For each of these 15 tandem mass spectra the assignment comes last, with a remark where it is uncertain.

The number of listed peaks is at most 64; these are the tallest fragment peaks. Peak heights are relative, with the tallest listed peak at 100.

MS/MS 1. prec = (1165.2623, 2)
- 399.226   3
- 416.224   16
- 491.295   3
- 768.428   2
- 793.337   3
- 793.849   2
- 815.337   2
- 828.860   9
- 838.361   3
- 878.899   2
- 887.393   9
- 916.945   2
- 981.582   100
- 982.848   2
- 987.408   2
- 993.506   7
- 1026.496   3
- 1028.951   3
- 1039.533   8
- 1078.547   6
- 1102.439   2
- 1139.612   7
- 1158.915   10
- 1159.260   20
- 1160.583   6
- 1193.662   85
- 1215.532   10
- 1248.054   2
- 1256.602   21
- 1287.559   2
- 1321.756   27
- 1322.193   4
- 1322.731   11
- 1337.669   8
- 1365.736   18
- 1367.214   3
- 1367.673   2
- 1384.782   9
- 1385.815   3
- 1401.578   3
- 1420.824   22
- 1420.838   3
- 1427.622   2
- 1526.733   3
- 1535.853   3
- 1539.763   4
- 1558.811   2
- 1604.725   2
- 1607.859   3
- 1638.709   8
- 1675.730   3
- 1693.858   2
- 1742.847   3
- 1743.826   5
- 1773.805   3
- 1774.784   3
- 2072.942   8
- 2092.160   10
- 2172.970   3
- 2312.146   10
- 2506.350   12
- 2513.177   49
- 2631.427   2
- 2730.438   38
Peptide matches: not identified

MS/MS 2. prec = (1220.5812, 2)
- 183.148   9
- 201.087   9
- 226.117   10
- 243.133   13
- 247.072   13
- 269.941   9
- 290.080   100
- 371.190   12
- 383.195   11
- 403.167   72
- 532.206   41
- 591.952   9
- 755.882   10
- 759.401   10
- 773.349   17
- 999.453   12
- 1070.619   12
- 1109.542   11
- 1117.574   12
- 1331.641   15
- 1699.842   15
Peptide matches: {"LEC[Carbamidomethyl]LKC[Carbamidomethyl]FPYLTELDVSHC[Carbamidomethyl]R": 0.50, "none of these": 0.50}
Assignments: 243.133 is b2+, 403.167 is b3+, 773.349 is y6+

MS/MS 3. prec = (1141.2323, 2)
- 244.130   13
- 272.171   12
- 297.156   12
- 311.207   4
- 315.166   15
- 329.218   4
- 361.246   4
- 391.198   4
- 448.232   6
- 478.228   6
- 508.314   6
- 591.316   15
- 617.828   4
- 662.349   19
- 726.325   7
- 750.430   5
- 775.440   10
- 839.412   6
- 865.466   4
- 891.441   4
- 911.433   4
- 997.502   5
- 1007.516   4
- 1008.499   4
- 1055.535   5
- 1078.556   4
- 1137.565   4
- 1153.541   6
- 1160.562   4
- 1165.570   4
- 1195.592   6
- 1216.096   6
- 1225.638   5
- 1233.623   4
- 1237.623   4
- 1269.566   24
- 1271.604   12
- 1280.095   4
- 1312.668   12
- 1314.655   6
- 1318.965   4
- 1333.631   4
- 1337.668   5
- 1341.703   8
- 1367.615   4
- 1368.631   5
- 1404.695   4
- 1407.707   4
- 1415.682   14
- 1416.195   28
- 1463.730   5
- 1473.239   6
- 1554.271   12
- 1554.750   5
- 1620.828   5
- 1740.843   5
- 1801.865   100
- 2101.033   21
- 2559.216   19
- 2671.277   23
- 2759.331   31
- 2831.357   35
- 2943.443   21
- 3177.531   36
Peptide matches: unknown

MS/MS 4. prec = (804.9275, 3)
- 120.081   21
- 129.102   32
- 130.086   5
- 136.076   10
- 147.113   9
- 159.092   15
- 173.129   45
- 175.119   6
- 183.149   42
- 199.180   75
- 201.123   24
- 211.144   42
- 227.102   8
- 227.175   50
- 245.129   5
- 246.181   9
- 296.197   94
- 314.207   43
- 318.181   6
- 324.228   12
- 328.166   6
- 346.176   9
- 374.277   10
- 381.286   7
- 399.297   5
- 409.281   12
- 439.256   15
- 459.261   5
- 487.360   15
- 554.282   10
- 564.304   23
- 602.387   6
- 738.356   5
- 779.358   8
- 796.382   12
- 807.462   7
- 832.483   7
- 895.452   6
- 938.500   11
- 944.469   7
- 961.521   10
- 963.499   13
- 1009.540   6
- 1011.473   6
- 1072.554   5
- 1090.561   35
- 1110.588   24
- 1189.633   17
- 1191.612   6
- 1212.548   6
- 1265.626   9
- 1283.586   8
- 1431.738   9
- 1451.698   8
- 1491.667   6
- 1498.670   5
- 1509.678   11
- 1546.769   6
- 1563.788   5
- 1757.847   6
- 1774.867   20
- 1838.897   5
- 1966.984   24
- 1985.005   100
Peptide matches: unidentified

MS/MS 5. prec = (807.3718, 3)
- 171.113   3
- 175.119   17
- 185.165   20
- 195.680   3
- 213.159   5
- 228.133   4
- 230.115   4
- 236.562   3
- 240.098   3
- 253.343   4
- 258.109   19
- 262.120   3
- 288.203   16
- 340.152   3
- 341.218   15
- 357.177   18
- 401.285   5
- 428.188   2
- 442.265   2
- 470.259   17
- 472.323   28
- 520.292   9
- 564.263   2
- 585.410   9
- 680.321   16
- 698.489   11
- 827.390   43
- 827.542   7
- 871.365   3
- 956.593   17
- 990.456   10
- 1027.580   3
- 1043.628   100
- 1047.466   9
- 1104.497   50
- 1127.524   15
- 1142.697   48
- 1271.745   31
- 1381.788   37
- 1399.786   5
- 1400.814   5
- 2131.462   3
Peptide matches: unidentified

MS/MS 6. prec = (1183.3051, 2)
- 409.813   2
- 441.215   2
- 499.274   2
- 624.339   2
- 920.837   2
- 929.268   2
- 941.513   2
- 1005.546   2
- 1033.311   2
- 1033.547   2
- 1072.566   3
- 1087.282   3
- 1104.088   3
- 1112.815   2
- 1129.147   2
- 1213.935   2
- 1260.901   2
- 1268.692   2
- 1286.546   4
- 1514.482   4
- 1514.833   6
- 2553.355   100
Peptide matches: no confident match

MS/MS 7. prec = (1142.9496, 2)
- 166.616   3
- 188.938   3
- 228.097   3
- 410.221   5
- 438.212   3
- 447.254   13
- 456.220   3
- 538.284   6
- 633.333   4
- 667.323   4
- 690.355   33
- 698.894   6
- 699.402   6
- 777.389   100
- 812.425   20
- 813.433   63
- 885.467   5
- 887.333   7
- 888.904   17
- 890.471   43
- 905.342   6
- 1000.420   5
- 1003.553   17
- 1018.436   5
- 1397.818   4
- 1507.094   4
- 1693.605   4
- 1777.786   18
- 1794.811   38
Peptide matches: no reliable match

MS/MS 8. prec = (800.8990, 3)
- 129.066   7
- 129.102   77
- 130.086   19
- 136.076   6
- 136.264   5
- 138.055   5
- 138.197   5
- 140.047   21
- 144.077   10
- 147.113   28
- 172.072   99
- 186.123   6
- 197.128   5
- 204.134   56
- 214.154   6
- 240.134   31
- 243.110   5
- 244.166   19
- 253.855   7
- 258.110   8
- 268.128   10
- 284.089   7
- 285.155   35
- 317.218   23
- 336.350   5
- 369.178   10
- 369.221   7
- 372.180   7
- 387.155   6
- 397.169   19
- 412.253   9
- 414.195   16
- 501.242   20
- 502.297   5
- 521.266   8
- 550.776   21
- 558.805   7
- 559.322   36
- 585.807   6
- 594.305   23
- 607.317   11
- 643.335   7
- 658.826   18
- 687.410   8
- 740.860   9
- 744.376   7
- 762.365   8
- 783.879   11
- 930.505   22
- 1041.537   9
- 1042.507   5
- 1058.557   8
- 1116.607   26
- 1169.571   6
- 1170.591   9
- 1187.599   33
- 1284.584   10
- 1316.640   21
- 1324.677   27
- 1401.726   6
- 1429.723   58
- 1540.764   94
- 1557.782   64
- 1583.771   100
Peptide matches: unknown

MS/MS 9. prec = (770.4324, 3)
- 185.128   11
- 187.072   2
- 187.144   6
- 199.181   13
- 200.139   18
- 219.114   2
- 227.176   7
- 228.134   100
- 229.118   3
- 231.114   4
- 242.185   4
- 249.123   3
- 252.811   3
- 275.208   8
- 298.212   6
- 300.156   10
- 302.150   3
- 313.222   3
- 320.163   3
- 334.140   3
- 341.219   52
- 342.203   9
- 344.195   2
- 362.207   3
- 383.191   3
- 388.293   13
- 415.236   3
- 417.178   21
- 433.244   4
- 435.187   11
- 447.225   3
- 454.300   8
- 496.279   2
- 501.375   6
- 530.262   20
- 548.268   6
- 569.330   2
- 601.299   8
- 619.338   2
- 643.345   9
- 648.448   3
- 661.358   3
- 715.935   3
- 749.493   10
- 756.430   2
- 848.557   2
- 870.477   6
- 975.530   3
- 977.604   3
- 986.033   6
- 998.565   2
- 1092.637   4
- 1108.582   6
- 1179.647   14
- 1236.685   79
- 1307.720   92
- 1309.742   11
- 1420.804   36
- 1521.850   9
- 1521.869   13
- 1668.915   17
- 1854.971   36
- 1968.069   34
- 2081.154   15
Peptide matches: no peptide assigned

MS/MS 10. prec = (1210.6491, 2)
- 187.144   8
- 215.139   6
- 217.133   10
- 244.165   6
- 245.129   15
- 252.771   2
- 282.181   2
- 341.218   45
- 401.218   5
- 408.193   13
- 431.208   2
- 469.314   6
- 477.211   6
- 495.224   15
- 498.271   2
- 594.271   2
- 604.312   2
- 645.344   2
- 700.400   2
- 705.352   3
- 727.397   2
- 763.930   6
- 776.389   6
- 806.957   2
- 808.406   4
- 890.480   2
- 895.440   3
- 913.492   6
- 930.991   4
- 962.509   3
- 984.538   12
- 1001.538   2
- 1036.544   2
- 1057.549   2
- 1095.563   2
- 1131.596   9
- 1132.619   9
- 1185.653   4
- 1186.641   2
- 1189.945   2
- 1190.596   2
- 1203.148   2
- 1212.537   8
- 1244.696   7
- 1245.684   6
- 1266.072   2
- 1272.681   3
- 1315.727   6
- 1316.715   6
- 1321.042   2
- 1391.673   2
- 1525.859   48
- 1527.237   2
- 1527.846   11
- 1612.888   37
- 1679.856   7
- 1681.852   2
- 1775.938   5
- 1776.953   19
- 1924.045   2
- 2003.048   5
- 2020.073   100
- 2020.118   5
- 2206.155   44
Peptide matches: no peptide assigned

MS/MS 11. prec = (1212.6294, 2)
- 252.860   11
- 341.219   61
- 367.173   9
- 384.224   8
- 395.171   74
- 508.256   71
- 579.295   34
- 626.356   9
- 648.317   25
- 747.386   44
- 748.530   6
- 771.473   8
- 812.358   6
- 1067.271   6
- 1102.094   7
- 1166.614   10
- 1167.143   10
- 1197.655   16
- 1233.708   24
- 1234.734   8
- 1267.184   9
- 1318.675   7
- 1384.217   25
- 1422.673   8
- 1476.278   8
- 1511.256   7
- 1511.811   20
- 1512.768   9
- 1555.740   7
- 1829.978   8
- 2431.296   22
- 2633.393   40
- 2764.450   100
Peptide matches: unassigned

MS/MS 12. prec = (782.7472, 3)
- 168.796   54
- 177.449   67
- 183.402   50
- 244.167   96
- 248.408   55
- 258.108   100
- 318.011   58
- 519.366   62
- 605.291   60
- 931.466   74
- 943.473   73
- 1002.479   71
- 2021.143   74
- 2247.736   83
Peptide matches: {"AADIFSLGITLLEAAC[Carbamidomethyl]DLDLPK": 0.60, "none of these": 0.40}
Assignments: 244.167 is y2+, 258.108 is b3+, 605.291 is b6+, 931.466 is y8+, 1002.479 is y9+

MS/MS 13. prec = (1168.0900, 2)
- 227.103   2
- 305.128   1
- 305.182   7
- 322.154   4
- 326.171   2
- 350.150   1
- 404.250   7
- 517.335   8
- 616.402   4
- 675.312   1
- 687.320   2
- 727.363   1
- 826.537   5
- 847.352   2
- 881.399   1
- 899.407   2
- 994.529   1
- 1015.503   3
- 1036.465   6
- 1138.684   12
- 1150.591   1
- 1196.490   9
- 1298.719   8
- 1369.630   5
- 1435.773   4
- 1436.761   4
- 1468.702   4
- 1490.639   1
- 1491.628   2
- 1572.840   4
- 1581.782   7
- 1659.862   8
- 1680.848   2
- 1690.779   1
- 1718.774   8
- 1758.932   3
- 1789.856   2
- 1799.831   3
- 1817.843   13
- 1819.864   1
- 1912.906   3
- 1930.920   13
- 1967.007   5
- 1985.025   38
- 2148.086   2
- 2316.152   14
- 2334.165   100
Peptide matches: unidentified

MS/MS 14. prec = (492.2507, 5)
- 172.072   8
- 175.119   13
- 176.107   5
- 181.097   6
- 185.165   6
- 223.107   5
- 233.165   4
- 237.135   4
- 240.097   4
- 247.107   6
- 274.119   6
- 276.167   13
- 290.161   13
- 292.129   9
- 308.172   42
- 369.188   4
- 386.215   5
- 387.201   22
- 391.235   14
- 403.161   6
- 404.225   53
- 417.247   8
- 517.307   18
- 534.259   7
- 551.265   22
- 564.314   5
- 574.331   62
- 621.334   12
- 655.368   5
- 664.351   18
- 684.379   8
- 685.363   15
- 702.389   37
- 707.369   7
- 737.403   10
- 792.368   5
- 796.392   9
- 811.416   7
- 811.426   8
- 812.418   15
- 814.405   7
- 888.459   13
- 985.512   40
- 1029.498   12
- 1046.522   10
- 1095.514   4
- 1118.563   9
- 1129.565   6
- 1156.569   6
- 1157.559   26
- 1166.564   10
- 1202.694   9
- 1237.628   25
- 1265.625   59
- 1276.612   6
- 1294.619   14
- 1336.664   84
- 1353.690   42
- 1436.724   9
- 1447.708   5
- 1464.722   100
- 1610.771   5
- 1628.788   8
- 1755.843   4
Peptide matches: {"AVHPEEELRGFAQYQQGIQTR": 0.99}
Assignments: 175.119 is y1+, 237.135 is int VH, 276.167 is y2+, 290.161 is b3-H2O+, 292.129 is int QY, 308.172 is b3+, 386.215 is y3-H2O+, 387.201 is y3-NH3+, 404.225 is y3+, 517.307 is y4+, 551.265 is b10-NH3++, 574.331 is y5+, 684.379 is y6-H2O+, 685.363 is y6-NH3+, 702.389 is y6+, 1118.563 is b10+, 1237.628 is a11+, 1265.625 is b11+, 1336.664 is b12+, 1436.724 is a13+, 1447.708 is b13-NH3+, 1464.722 is b13+, 1610.771 is b14-NH3+, 1755.843 is b15+

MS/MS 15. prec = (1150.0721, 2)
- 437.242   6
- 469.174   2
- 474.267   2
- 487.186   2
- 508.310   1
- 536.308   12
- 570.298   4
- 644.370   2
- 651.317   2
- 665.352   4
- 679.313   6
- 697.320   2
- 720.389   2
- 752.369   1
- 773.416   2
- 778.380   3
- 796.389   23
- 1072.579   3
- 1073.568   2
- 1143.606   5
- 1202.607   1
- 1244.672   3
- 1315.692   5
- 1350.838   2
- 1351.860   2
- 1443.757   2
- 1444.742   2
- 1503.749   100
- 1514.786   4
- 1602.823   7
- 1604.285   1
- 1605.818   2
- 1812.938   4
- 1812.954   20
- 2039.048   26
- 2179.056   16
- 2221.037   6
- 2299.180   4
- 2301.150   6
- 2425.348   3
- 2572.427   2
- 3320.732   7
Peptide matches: {"EMPEPLVPFDFFSGFVEAIK": 0.60, "none of these": 0.40}
Assignments: 437.242 is int PEPL, 469.174 is b4-H2O+, 487.186 is b4+, 536.308 is int PEPLV, 679.313 is b6-H2O+, 697.320 is b6+, 778.380 is b7-H2O+, 796.389 is b7+, 1503.749 is y13+, 1602.823 is y14+, 1812.954 is y16+, 2039.048 is y18+

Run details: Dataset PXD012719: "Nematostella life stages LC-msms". Sample origin: Nematostella vectensis. Proteins were digested with trypsin. Spectra were acquired on Q Exactive. Processing: isotope clusters collapsed and converted to charge 1; other peaks left as measured.